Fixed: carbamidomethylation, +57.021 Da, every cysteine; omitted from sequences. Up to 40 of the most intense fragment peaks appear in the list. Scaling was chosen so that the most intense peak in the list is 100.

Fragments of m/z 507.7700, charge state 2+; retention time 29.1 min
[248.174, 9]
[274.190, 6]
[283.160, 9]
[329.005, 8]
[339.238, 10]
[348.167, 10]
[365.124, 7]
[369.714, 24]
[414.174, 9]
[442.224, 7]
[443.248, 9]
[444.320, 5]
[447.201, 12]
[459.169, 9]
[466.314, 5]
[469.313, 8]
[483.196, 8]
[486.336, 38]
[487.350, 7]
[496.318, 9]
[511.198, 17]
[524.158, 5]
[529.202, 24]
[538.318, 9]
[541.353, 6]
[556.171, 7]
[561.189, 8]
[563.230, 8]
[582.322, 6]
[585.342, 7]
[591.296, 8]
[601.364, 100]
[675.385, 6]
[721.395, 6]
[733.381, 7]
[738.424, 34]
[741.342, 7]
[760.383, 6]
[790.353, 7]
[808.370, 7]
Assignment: EFHDLVVR
Match confidence: firm
Modified residues: none
Elemental formula: C46H71N13O13
Error: -3.9 ppm
Intensity explained: 52%
Bonds covered: 5 of 7
Protein match: Multiple inositol polyphosphate phosphatase 1 (LOC113117123, A0A6P6R840)
Position in protein: 102-109
Observed mass: 1013.525 Da
Fragment ions:
601.364 y5
486.336 y4
738.424 y6
369.714 y6++
529.202 b4
414.174 b3
443.248 y7++
469.313 y4-NH3
721.395 y6-NH3
274.190 y2

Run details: The proteins had been digested by trypsin. Spectra from timsTOF Pro.